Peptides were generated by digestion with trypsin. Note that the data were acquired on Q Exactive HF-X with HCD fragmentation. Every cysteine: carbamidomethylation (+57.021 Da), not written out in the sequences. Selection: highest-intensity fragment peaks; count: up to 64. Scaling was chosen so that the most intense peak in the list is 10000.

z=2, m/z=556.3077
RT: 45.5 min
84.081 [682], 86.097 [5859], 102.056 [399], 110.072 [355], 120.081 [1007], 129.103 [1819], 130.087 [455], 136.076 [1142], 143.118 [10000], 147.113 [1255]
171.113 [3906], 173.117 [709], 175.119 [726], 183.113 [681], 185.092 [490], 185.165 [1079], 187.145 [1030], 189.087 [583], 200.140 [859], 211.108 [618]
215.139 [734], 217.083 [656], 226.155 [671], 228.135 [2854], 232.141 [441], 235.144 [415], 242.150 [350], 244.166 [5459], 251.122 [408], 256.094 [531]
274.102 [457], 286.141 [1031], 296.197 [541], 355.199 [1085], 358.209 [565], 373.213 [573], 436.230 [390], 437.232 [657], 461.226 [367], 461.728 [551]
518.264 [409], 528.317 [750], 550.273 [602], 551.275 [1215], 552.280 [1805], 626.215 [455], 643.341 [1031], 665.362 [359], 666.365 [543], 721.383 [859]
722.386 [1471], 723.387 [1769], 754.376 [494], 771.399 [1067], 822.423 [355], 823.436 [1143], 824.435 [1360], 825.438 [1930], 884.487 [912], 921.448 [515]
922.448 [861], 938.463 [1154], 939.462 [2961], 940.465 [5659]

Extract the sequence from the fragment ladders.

Neutral precursor mass: 1110.601 Da, from m/z 556.3077 at charge 2+.

Stepping through the y ions from the C-terminus, beginning from water plus a proton (19.018):
y1 147.113: +128.095 = K
y2 244.166: +97.053 = P
y3 358.209: +114.043 = N
y5 528.317: +170.108 = perhaps A + V, or G + L/I (order unknown)
y6 643.341: +115.024 = D
y7 771.399: +128.058 = Q
y8 884.487: +113.088 = L/I
What is left from the last y ion to MH+: 227.12 = perhaps A + R, or L/I + N, or Q + V (order unknown)

The steps fix <gap 227.12>LQD<gap 170.108>NPK, where a mass stands for residues that they leave open. Read L as L or I.

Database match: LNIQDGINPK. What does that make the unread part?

- LN: calculated 227.127, observed 227.12
- GI: calculated 170.106, observed 170.108
Calculated mass 1110.603 Da; observed 1110.601 Da.

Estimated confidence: confident, 99%
Peak identities: 84.081 is imm(K-NH3), 86.097 is imm(L/I), 129.103 is y1-H2O, 130.087 is y1-NH3, 147.113 is y1, 200.140 is a2, 211.108 is b2-NH3, 226.155 is y2-H2O, 228.135 is b2, 244.166 is y2, 286.141 is internal-DGI, 358.209 is y3, 528.317 is y5, 643.341 is y6, 754.376 is y7-NH3, 771.399 is y7, 884.487 is y8